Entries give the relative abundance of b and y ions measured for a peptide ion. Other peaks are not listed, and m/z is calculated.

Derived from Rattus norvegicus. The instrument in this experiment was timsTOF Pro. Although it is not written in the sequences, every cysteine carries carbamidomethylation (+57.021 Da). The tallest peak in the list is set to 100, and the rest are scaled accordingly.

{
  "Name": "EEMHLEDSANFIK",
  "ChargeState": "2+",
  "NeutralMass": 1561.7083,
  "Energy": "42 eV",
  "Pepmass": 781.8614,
  "msms": [[527.192,100,"b4+"],[521.308,52,"y4+"],[260.197,42,"y2+"],[1156.458,36,"b10+"],[884.345,34,"b7+"],[640.276,32,"b5+"],[923.447,28,"y8+"],[1416.610,28,"b12+"],[1036.531,27,"y9+"],[679.377,23,"y6+"],[1303.526,23,"b11+"],[769.319,18,"b6+"],[794.404,12,"y7+"],[1042.415,4,"b9+"]]
}

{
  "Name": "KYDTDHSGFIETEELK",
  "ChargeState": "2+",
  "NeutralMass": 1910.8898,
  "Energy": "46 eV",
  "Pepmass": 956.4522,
  "msms": [[623.267,100,"b5+"],[292.166,39,"b2+"],[1051.448,30,"b9+"],[260.197,30,"y2+"],[861.456,28,"y7+"],[760.326,25,"b6+"],[847.358,25,"b7+"],[1404.664,24,"y12+"],[1152.578,23,"y10+"],[748.372,21,"y6+"],[389.239,19,"y3+"],[619.330,17,"y5+"],[407.193,16,"b3+"],[1065.546,16,"y9+"],[1289.637,15,"y11+"],[1505.712,14,"y13+"],[518.282,13,"y4+"],[1523.665,12,"b13+"],[904.380,12,"b8+"],[1293.575,11,"b11+"],[1164.532,11,"b10+"],[1008.525,10,"y8+"],[508.240,5,"b4+"],[1652.708,2,"b14+"]]
}

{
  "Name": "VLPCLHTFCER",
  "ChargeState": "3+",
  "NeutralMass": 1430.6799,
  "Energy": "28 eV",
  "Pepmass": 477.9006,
  "msms": [[610.271,100,"y9++"],[425.187,42,"y6++"],[611.261,33,"y4+"],[849.367,30,"y6+"],[712.308,27,"y5+"],[464.192,19,"y3+"],[962.451,11,"y7+"]]
}

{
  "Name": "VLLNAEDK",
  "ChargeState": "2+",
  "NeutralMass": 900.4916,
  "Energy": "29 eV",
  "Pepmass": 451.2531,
  "msms": [[689.346,100,"y6+"],[576.262,38,"y5+"],[262.140,37,"y2+"],[511.324,35,"b5+"],[802.430,31,"y7+"],[391.182,27,"y3+"],[462.219,27,"y4+"]]
}

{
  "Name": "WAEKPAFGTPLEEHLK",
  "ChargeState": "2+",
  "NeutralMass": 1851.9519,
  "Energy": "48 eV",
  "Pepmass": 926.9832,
  "msms": [[526.298,100,"y4+"],[865.478,61,"y7+"],[830.420,59,"b7+"],[655.341,58,"y5+"],[612.314,52,"b5+"],[515.261,49,"b4+"],[1170.615,49,"y10+"],[387.166,45,"b3+"],[1338.705,45,"y12+"],[1023.547,39,"y9+"]]
}

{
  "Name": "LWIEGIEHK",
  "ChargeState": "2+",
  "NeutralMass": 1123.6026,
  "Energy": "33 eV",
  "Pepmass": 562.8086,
  "msms": [[825.446,100,"y7+"],[583.320,74,"y5+"],[712.362,66,"y6+"],[284.172,48,"y2+"],[542.297,41,"b4+"],[413.214,40,"y3+"],[300.171,39,"b2+"],[599.319,31,"b5+"],[1011.526,25,"y8+"],[712.403,11,"b6+"]]
}

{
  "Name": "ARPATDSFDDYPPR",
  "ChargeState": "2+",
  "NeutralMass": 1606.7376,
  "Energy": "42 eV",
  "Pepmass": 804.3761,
  "msms": [[228.146,100,"b2+"],[1076.464,71,"b10+"],[532.288,64,"y4+"],[996.442,64,"y8+"],[961.437,52,"b9+"],[369.224,48,"y3+"],[612.310,44,"b6+"],[647.315,44,"y5+"],[1111.469,41,"y9+"],[1239.528,21,"b11+"]]
}

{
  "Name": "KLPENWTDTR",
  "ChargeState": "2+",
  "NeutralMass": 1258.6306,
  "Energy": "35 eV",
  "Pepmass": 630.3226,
  "msms": [[1018.459,100,"y8+"],[492.241,97,"y4+"],[391.194,82,"y3+"],[984.479,77,"b8+"],[792.363,64,"y6+"],[921.406,61,"y7+"],[1131.543,60,"y9+"],[678.321,11,"y5+"]]
}

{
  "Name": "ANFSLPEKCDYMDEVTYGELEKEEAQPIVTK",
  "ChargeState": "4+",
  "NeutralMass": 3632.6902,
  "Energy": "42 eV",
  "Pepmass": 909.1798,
  "msms": [[917.975,100,"y16++"],[1032.031,76,"y18++"],[786.329,69,"b13++"],[420.188,57,"b4+"],[867.451,50,"y15++"],[663.295,49,"b11++"],[533.272,42,"b5+"],[1155.064,42,"y20++"],[1089.544,39,"y19++"],[785.920,39,"y14++"],[692.888,38,"y12++"],[571.824,37,"y10++"],[557.366,35,"y5+"],[685.424,35,"y6+"],[333.156,34,"b3+"],[1325.583,30,"b11+"],[900.384,29,"b15++"],[967.509,26,"y17++"],[887.462,19,"b8+"],[460.313,16,"y4+"],[1014.547,13,"y9+"],[444.235,12,"b8++"],[581.763,12,"b10++"],[756.461,9,"y7+"]]
}